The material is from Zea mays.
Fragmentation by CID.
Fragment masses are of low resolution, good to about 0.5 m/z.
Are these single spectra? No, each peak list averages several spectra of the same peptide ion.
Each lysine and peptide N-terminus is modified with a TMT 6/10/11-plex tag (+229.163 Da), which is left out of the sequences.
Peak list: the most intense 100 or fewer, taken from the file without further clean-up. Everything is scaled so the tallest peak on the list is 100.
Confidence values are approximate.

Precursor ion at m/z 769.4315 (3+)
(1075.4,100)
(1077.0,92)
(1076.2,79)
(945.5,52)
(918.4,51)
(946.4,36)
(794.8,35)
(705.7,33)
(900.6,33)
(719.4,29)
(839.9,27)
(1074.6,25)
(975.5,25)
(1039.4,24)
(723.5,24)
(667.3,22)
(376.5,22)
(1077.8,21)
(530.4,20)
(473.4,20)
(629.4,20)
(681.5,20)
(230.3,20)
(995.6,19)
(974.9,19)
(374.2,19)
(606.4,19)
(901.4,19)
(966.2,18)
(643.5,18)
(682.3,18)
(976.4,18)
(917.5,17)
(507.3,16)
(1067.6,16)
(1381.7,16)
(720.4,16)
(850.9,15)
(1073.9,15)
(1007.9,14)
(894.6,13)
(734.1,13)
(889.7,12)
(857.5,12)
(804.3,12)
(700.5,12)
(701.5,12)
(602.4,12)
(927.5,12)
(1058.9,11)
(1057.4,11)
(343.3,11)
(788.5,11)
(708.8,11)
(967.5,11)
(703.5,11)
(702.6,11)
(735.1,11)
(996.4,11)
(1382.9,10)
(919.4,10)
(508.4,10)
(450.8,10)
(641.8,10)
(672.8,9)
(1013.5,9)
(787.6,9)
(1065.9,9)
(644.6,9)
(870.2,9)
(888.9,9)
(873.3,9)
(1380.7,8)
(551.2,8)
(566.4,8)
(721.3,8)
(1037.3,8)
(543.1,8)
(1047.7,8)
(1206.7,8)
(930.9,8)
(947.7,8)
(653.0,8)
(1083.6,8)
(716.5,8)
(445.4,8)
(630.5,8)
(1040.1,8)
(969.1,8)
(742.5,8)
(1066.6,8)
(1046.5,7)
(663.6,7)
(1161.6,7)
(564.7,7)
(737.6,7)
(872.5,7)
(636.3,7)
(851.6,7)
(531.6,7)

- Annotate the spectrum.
  376.5: y1 +K | 507.3: y2 +M | 606.4: y3 +V | 719.4: y4 +L | 945.5: y6 +PE | 804.3: y12++ | 888.9: y14++ +VA | 917.5: y15++ +G | 995.6: y17++ +GV | 374.2: b2 +SG | 530.4: b4 +VG | 629.4: b5 +V | 700.5: b6 +A | 787.6: b7 +S | 918.4: b8 +M | 975.5: b9 +G | 1074.6: b10 +V | 681.5: b12++ +MR | 794.8: b14++ +PE | 900.6: b16++ +LV | 966.2: b17++ +M | 927.5: y6-H2O | 1083.6: y7-H2O | 445.4: a3 | 473.4: b3 or y6++ | 531.6: b4 isotope | 630.5: b5 isotope | 720.4: y4 isotope | 919.4: b8 isotope | 946.4: y6 isotope | 976.4: b9 isotope

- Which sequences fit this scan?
  SGVGVASMGVMRPELVMK [0.99]

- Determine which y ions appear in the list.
  y1, y2, y3, y4, y6, y12, y14, y15 and y17.

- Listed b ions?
  b2, b4, b5, b6, b7, b8, b9, b10, b12, b14, b16 and b17.